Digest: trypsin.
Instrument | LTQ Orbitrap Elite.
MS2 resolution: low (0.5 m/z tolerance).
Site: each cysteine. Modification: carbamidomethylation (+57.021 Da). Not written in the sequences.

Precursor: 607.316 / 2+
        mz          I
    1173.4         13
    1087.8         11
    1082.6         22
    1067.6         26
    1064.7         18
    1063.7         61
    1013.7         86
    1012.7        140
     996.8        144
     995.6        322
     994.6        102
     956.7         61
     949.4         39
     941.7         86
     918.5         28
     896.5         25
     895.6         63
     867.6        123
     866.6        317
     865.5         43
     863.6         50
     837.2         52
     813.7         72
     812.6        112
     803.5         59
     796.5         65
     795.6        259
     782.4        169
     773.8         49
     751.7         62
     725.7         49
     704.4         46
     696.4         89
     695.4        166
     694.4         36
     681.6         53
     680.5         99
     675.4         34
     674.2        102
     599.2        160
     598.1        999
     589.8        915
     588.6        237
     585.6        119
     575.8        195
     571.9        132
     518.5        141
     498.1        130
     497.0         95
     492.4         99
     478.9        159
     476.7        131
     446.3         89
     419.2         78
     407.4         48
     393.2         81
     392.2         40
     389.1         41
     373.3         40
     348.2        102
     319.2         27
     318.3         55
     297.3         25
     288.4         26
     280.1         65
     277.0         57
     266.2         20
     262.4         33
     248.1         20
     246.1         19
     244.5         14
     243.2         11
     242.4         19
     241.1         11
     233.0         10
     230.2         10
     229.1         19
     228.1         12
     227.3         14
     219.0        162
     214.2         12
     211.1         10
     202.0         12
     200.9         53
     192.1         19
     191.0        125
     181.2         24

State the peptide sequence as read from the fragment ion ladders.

The precursor at m/z 607.316, charge 2+, has a neutral mass of 1212.617 Da.

Here is the y series, read from the C-terminus and starting from water plus a proton (19.018):
y2 280.1: +261.1 = possibly C(+57.02) + T, or F + N, or M(+15.99) + N (order not shown)
y3 393.2: +113.1 = L/I
y4 492.4: +99.2 = V
y6 680.5: +188.1 = possibly G + M, or S + T (order not shown)
y7 795.6: +115.1 = D
y8 866.6: +71.0 = A
y9 995.6: +129.0 = E
Spacing between the final y ion and MH+: 218.0 = possibly A + F, or A + M(+15.99), or M + S (order not shown)

b ladder, starting at 1.007 for a proton, read from the N-terminus:
b 348.2: +347.2 = an unread stretch
b 419.2: +71.0 = A
b 1063.7: +644.5 = an unread stretch
What remains between the final b ion and the whole peptide (MH+, less water)? 131.9 = an unread stretch

Between the cleavages of b 1063.7 and y 280.1, by the precursor mass: 129.2 = E

These singly charged ions give only part of the sequence: [gap 218.0]EAD[gap 188.1]VLE[gap 131.9]. L is written for L/I.

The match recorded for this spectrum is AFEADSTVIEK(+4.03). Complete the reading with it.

AF weighs 218.106, for the gap of 218.0.
ST weighs 188.080, for the gap of 188.1.
K(+4.03) weighs 132.120, for the gap of 131.9.
Total: 1212.618 Da calculated, 1212.617 Da from the precursor.

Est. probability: 0.99
Peak identities: prec-H2O++ 598.1, y9+ 995.6, y8+ 866.6, y7+ 795.6, y10++ 571.9, y8+ iso1 867.6, b3+ 348.2, y6+ 680.5, y4+ 492.4, y3+ 393.2, b4+ 419.2, y7+ iso1 796.5, y2+ 280.1, b10+ 1063.7, b8-H2O+ 803.5, y6+ iso1 681.6, b7-H2O+ 704.4, a7+ 694.4, y5++ 297.3, b10+ iso1 1064.7